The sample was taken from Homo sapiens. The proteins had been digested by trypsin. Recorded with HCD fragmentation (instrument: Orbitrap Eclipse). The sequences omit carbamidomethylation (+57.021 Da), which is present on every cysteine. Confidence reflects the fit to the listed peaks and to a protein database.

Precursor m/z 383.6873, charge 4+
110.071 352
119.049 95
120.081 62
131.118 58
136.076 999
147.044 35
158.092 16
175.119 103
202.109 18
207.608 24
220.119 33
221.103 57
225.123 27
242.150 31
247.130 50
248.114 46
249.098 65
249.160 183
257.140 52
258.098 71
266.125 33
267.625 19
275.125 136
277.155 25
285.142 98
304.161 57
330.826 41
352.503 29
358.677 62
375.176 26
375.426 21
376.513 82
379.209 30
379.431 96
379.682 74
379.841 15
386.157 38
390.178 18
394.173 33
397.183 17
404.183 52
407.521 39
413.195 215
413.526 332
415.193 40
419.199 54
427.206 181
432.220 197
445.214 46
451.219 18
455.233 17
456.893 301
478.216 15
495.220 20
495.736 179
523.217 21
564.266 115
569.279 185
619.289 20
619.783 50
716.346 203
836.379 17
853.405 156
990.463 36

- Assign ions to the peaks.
  175.119	y1
304.161	y2
432.220	y3
569.279	y4
285.142	y4^2+
716.346	y5
358.677	y5^2+
853.405	y6
427.206	y6^2+
990.463	y7
495.736	y7^2+
330.826	y7^3+
564.266	y8^2+
376.513	y8^3+
419.199	y9^3+
456.893	y10^3+
277.155	b2
158.092	y1-NH3
415.193	y3-NH3
207.608	y3-H2O^2+
836.379	y6-NH3
619.289	y9-H2O^2+
619.783	y9-NH3^2+
249.160	a2
379.431	precursor-NH3^4+
242.150	LQ internal
247.130	HH-CO internal
266.125	QH internal
275.125	HH internal
379.209	LQH internal
413.195	FHQ internal
110.071	imm H
120.081	imm F
136.076	imm Y
379.682	precursor-NH3^4+ 13C

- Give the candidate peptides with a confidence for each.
  YLQHHHFHQER - very strong

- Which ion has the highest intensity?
  Identity of m/z 136.076: imm Y - the immonium ion of tyrosine.

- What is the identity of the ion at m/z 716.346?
  The signal at m/z 716.346 is annotated y5: the last 5 residues (FHQER), charge 1+.

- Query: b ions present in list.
  b2.